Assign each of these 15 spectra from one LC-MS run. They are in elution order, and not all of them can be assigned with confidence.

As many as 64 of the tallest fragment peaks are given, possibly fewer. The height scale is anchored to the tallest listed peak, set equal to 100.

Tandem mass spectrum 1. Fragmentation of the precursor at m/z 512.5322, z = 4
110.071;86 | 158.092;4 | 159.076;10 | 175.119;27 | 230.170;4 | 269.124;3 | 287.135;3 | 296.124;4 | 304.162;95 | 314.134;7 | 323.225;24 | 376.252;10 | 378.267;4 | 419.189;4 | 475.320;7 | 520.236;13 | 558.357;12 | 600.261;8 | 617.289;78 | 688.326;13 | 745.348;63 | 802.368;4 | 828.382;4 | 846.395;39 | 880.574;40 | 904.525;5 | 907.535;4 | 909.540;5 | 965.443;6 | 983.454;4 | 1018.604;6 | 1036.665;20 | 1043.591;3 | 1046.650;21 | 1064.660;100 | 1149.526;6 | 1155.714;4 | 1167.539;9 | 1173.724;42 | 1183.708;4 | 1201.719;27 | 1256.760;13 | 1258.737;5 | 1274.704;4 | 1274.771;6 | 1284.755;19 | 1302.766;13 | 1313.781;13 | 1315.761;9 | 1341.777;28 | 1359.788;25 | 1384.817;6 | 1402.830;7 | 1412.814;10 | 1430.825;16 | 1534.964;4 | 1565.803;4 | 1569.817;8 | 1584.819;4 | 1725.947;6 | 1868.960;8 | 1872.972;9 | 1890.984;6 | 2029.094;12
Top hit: no reliable match

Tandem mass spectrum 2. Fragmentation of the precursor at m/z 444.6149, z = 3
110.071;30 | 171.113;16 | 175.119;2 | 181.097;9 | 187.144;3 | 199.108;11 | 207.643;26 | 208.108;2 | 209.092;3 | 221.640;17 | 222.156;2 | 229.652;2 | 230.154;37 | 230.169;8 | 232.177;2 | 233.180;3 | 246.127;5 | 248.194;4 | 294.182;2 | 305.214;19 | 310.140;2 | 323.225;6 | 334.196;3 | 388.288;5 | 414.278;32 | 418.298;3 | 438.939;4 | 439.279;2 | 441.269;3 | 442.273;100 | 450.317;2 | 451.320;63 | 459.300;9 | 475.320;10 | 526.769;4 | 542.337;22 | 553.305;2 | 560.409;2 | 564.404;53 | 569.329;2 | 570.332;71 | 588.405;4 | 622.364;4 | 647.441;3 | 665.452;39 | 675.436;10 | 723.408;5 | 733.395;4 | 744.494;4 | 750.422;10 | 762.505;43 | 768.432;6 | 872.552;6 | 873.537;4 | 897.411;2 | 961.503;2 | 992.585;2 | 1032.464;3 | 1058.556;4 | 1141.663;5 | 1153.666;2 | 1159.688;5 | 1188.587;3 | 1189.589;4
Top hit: unassigned

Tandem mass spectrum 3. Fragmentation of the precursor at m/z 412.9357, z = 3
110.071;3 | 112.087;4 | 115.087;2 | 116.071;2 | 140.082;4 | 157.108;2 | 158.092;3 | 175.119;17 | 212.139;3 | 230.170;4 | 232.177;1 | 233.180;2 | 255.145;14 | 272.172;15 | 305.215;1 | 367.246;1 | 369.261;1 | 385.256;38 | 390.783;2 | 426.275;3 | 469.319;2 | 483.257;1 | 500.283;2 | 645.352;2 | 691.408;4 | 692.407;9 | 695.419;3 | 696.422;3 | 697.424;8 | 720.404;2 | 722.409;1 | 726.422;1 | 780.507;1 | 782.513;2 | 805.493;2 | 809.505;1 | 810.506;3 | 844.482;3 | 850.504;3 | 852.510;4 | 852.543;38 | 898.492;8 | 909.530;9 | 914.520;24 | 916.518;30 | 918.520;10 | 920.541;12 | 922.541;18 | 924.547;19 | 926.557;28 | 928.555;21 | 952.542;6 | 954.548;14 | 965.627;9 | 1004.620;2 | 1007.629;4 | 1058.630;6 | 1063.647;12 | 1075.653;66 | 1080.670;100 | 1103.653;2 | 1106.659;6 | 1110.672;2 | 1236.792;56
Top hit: none found

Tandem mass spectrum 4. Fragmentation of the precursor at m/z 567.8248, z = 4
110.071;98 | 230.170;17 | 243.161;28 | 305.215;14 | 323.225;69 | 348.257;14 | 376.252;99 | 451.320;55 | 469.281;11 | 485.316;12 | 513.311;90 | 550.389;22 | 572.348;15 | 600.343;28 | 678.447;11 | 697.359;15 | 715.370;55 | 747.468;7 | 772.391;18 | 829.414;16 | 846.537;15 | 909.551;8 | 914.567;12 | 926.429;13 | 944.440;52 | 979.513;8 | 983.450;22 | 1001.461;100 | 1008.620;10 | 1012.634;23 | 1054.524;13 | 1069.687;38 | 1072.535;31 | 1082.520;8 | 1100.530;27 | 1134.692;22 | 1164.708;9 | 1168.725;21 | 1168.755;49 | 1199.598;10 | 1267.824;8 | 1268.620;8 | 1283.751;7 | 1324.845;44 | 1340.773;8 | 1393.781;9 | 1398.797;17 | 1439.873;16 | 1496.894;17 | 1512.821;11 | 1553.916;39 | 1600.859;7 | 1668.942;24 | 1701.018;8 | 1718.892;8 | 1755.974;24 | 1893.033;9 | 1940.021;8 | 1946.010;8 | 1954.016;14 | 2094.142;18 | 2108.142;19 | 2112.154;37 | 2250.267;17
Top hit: unknown

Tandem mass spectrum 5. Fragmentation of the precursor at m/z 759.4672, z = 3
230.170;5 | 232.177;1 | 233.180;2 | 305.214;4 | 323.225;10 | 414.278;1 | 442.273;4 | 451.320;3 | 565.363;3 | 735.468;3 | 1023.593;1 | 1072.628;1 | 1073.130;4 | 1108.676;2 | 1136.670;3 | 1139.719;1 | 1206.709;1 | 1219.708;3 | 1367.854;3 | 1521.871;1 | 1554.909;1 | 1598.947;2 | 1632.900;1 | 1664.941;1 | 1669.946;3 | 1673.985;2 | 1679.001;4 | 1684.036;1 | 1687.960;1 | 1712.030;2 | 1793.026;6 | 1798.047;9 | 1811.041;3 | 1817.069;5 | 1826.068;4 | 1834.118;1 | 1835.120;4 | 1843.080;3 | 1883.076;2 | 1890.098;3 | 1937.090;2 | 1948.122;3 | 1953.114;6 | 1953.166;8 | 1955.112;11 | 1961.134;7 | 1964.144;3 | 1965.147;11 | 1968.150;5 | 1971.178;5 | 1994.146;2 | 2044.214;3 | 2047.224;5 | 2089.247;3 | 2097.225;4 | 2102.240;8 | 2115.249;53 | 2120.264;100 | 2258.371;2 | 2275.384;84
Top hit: unknown

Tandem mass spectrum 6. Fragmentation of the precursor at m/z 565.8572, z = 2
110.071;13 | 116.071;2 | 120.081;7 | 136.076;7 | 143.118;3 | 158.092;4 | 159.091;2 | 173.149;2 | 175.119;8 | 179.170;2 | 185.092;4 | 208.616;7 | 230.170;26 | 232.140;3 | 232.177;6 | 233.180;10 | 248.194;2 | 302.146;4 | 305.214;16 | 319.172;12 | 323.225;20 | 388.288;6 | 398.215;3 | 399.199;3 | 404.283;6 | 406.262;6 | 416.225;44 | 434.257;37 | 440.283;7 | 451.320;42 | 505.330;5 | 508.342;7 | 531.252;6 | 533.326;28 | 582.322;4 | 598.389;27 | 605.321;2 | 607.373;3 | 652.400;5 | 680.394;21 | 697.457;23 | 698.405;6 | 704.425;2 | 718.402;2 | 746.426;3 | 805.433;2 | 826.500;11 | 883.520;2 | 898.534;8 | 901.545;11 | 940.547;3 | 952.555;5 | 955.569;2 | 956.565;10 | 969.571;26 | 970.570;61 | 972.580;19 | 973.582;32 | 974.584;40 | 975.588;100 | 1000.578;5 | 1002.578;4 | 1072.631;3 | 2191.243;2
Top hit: no peptide assigned

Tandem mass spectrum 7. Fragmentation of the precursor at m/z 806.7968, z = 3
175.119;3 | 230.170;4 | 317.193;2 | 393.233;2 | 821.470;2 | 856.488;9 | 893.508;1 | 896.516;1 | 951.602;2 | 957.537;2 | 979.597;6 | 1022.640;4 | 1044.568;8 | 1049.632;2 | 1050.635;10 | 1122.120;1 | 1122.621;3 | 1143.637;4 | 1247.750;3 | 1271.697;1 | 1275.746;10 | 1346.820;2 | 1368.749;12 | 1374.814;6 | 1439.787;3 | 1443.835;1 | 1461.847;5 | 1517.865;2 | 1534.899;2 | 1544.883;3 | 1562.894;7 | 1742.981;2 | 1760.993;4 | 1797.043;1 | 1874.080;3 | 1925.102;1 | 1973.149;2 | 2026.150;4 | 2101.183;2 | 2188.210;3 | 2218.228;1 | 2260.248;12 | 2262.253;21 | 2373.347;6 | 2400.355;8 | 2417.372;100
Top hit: no confident match

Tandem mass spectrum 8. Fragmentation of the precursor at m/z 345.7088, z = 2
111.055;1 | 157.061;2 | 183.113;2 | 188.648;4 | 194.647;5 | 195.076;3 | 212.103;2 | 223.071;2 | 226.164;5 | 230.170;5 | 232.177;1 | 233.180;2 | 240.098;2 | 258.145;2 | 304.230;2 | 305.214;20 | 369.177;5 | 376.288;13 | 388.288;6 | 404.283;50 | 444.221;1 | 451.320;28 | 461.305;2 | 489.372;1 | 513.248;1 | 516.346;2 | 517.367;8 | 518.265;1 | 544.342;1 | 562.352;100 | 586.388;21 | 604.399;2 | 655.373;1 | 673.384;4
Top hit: unknown

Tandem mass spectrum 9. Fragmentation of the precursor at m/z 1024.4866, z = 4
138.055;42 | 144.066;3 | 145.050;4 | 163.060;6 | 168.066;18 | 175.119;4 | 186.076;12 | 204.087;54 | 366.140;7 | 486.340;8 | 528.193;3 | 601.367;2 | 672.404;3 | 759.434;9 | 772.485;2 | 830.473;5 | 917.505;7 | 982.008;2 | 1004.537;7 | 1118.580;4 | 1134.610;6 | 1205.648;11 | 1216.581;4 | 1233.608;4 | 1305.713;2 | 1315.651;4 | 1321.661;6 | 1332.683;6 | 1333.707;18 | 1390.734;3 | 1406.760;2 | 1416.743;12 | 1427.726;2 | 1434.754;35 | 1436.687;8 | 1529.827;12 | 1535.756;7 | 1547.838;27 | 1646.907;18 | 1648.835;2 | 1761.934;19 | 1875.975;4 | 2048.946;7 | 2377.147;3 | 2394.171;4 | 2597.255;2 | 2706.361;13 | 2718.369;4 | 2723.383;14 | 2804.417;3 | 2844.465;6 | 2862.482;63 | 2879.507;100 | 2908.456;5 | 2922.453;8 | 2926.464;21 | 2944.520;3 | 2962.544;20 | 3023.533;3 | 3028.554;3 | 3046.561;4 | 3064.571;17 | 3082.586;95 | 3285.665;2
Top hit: none found

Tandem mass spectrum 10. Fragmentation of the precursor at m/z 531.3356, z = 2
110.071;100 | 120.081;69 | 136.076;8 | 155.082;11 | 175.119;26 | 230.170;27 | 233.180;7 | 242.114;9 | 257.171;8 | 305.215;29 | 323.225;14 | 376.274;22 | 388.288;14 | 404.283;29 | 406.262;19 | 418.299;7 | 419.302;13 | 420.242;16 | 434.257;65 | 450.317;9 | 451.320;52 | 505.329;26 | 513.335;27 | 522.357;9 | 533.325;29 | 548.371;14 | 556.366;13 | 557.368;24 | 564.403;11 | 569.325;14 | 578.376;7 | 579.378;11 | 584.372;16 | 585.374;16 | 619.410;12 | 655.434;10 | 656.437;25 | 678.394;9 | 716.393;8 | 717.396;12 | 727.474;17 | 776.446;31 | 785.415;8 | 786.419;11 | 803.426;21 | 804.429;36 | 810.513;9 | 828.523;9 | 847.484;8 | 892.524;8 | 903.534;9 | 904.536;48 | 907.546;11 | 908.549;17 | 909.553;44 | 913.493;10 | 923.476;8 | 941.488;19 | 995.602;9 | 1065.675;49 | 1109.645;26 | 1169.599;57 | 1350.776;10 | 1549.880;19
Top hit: no reliable match

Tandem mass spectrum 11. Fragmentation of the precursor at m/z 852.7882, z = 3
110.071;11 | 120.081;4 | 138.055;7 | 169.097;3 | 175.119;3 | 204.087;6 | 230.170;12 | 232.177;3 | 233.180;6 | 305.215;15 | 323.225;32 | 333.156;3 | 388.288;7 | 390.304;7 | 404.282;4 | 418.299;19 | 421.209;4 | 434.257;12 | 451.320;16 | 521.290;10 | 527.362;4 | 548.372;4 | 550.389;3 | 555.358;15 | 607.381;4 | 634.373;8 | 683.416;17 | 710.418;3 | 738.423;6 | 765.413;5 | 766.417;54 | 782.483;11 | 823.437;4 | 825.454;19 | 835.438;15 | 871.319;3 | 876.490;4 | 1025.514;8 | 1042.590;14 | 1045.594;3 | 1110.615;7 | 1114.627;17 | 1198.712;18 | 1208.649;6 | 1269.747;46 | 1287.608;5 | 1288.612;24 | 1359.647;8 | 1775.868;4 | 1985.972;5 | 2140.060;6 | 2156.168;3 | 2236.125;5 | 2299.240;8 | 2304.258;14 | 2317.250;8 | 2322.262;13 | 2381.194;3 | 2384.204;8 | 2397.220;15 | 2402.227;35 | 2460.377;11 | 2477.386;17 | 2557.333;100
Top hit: not identified

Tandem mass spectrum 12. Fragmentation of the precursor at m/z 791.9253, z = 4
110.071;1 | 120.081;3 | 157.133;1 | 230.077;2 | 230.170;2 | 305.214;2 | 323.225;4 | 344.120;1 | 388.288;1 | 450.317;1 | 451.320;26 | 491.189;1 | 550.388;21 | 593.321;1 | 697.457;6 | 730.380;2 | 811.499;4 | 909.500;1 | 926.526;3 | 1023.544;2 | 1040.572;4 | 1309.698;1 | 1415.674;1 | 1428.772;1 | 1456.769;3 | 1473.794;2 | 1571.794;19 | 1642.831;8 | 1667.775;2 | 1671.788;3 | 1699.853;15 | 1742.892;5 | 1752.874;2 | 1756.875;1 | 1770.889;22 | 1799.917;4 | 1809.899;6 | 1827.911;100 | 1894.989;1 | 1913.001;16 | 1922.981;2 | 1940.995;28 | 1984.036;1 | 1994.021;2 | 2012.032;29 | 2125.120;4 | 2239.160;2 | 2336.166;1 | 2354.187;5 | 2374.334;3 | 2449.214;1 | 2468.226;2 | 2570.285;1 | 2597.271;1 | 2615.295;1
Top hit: no reliable match

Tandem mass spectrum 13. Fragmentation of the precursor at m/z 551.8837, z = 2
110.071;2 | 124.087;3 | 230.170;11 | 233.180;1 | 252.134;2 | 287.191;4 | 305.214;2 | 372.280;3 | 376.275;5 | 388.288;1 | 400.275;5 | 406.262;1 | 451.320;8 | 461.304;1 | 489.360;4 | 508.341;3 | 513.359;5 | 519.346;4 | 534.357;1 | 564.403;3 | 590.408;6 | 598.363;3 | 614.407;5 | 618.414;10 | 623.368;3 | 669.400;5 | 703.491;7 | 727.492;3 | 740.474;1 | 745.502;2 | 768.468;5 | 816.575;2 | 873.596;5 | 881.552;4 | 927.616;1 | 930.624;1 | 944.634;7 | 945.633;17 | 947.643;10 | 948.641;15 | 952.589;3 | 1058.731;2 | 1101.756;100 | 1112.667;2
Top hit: no peptide assigned

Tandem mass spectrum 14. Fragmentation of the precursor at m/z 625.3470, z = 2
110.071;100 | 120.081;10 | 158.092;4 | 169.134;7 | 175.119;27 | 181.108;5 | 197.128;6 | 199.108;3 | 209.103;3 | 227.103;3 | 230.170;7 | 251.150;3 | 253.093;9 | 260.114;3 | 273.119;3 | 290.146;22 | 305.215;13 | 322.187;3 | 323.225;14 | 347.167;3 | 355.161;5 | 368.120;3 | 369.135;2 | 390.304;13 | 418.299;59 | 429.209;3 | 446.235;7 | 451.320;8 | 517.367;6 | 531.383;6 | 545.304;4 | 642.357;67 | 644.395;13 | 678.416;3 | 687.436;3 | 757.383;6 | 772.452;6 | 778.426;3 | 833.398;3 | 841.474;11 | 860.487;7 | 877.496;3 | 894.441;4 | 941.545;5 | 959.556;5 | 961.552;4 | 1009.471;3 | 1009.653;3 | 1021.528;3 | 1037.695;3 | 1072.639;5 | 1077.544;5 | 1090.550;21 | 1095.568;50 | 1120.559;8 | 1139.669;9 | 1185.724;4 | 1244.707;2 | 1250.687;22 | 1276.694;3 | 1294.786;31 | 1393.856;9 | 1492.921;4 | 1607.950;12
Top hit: unidentified

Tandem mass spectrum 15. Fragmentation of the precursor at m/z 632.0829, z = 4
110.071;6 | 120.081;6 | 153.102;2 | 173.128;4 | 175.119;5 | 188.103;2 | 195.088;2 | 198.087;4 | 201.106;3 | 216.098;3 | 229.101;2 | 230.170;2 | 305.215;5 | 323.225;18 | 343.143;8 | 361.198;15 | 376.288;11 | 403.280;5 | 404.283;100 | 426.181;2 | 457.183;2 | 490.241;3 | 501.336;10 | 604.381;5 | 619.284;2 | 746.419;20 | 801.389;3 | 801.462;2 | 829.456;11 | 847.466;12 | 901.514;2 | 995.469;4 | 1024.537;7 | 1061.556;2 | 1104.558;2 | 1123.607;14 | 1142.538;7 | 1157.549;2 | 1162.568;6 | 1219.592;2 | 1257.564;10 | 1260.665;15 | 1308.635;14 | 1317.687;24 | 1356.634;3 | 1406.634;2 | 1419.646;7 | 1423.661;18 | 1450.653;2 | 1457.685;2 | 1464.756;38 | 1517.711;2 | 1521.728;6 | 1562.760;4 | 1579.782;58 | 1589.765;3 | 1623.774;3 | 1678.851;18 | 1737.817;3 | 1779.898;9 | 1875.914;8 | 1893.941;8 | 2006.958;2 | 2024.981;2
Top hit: unassigned

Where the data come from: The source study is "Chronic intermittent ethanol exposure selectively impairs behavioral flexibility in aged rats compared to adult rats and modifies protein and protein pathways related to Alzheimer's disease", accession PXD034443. Material from Rattus norvegicus was analysed. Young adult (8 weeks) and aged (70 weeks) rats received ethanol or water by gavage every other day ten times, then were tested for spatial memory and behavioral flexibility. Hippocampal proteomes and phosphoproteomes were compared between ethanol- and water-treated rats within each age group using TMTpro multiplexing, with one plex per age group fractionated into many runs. Experimental condition: material: hippocampus; time: young adult (8 weeks old at start); tmt mix: ethanol gavage and water gavage rats; fraction: 8. Peptides were produced with trypsin as the protease. The instrument used was Q Exactive HF.